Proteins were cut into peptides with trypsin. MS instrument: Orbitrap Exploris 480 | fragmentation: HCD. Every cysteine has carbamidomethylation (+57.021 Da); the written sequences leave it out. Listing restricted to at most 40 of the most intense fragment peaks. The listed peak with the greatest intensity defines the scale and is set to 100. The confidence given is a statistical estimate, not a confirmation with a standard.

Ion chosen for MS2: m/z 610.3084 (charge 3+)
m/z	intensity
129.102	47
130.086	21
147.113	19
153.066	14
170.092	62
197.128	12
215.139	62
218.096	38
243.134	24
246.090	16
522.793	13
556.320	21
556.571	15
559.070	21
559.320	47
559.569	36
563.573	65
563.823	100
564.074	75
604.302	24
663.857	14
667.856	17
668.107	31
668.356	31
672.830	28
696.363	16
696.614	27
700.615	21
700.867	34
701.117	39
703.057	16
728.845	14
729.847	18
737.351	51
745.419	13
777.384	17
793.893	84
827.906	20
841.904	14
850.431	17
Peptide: ELLEYDLQQREAATK with a sodium ion in place of a proton (+21.982 Da) (unlocalised) - 0.40
Observed mass: 1827.903 Da
Assigned peaks: 129.10 y1-H2O; 130.09 y1-NH3; 147.11 y1; 215.14 a2; 243.13 b2; 522.79 y9++; 604.30 p-H2O+++; 672.83 y11++; 737.35 y12++; 793.89 y13++; 841.90 b14++; 850.43 y14++